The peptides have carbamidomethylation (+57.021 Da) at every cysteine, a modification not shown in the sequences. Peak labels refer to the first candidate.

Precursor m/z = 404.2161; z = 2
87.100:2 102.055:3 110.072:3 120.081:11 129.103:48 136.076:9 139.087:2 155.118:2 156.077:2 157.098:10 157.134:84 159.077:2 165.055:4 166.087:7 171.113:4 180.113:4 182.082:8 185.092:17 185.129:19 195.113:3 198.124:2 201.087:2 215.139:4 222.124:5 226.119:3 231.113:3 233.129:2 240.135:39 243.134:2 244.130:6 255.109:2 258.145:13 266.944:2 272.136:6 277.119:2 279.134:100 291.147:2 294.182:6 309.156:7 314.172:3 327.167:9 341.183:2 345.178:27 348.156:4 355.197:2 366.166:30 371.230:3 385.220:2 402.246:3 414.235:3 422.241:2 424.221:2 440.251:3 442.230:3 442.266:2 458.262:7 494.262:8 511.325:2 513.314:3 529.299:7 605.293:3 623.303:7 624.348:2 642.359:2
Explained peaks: 102.055 -> immonium E | 136.076 -> immonium Y | 157.098 -> internal SP-CO | 157.134 -> a2 | 182.082 -> y1 | 185.092 -> internal SP | 185.129 -> b2 | 215.139 -> internal LE-CO | 240.135 -> internal EK-H2O | 243.134 -> internal LE | 258.145 -> internal EK | 279.134 -> y2 | 314.172 -> b3 | 327.167 -> internal EKS-H2O | 345.178 -> internal EKS | 348.156 -> y3-H2O | 366.166 -> y3 | 371.230 -> internal LEK | 442.230 -> internal EKSP | 442.266 -> b4 | 458.262 -> internal LEKS | 494.262 -> y4 | 529.299 -> b5 | 605.293 -> y5-H2O | 623.303 -> y5
Sequence: ALEKSPY
Est. probability: 0.99
Close rivals: -
Molecular formula: C37H58N8O12 | Error: +0.3 ppm | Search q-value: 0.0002 | Source protein: Small ribosomal subunit protein uS5 (rps-2, P51403) | Species: Caenorhabditis elegans | Cleavage: one end was not made by the enzyme

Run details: Biological source: Caenorhabditis elegans. Sample details: strain: syp-4::ha(ie29); gfp::cosa-1(meIs8); genotype: HA-tagged SYP-4, GFP-tagged COSA-1; material: meiotic nuclei from germline; time: young adult (48 hours after L1); medium: peptone-enriched nematode growth medium with E. coli OP50; treatment: bait: anti-HA antibody (SYP-4::HA); extract: anti-HA immunoprecipitation, in-gel digestion. Digestion enzyme: chymotrypsin.